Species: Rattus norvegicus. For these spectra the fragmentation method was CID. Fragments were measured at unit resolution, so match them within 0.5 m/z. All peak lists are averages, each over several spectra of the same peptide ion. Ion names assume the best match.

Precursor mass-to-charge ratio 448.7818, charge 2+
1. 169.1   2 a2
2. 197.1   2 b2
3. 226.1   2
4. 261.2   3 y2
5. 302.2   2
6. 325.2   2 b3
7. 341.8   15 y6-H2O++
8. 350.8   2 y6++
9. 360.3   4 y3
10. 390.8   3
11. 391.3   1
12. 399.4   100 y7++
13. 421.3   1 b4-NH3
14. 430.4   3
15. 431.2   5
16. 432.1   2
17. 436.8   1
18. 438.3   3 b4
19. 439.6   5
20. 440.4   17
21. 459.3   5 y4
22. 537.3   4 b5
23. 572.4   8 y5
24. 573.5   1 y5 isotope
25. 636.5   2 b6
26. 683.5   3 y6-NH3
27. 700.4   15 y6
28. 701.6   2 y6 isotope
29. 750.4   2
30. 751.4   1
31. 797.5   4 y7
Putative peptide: VPQIVVNK
Probability: 0.99
Formula: C41H73N11O11 | Order not fixed by the main ion series: N7-K8